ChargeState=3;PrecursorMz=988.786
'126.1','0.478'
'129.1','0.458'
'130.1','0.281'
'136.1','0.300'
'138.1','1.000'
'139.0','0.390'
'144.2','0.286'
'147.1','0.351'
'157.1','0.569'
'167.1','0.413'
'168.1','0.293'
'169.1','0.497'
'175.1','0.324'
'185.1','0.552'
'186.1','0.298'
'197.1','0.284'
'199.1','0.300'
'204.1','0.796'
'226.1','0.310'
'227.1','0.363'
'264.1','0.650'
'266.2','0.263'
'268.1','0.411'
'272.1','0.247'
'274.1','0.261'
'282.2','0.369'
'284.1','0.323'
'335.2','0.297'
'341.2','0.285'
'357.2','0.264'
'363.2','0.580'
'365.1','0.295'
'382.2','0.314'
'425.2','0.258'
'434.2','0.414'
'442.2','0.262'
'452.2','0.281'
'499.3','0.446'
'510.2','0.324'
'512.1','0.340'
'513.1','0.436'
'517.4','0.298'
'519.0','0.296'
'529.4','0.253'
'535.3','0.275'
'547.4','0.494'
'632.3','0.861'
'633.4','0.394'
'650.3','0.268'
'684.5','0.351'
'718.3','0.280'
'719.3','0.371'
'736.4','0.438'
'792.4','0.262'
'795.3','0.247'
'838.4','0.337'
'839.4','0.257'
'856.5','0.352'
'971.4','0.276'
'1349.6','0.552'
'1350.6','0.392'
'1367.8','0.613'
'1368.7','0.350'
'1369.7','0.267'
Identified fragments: nothing assigned
Best match: no confident match

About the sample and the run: The sample was taken from Mus musculus. For these measurements the instrument was Orbitrap Fusion Lumos. Low-resolution MS/MS; allow 0.5 m/z on fragment masses.